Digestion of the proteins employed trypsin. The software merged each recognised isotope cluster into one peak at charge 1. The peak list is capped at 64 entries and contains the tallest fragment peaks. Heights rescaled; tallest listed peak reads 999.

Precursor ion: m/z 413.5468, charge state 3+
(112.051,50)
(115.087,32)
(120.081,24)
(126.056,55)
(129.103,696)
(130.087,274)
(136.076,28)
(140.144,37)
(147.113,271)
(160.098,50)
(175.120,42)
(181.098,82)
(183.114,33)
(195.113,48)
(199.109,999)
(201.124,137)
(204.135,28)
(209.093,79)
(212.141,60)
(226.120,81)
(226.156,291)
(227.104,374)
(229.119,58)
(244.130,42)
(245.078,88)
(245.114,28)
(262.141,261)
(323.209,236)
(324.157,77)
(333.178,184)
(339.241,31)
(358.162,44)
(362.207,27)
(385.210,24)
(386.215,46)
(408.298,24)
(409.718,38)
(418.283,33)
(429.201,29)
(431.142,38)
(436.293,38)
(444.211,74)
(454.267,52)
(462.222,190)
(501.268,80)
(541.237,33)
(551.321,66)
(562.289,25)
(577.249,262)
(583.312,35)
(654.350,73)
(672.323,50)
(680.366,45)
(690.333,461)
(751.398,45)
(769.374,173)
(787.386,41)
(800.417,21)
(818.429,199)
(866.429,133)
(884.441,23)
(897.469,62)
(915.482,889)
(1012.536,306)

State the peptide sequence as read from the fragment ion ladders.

Precursor m/z 413.5468, charge 3+, neutral mass 1237.619 Da.

y series, read from the C-terminus, beginning at water plus a proton (19.018):
y1 147.113: +128.095 = K
y2 262.141: +115.028 = D
y3 333.178: +71.037 = A
y4 462.222: +129.044 = E
y5 577.249: +115.027 = D
y6 690.333: +113.084 = L/I
y7 818.429: +128.096 = K
y8 915.482: +97.053 = P
y9 1012.536: +97.054 = P
Last y -> MH+ (whole peptide): 226.09 = perhaps E + P (order unknown)

b series, read from the N-terminus, beginning at a proton (1.007):
b2 227.104: +226.097 = perhaps E + P (order unknown)
b3 324.157: +97.053 = P

Result: [gap 226.097]PPKLDEADK, incomplete where a mass is shown. L = Leu or Ile.

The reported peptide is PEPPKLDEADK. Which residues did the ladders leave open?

226.097 = PE (calculated 226.095)
Total: 1237.619 Da calculated, 1237.619 Da from the precursor.

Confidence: high
Ion assignments:
- 147.11: y1
- 262.14: y2
- 333.18: y3
- 462.22: y4
- 577.25: y5
- 690.33: y6
- 818.43: y7
- 409.72: y7 2+
- 915.48: y8
- 1012.54: y9
- 227.10: b2
- 324.16: b3
- 129.10: y1-H2O
- 130.09: y1-NH3
- 244.13: y2-H2O
- 245.11: y2-NH3
- 444.21: y4-H2O
- 672.32: y6-H2O
- 800.42: y7-H2O
- 897.47: y8-H2O
- 562.29: y10-H2O 2+
- 209.09: b2-H2O
- 199.11: a2
- 195.11: int PP
- 201.12: int LD-CO
- 226.16: int PK
- 229.12: int LD
- 245.08: int DE
- 323.21: int PPK
- 339.24: int PKL
- 358.16: int LDE
- 429.20: int LDEA
- 431.14: int DEAD
- 436.29: int PPKL
- 454.27: int PKLD
- 551.32: int PPKLD
- 583.31: int PKLDE
- 654.35: int PKLDEA
- 680.37: int PPKLDE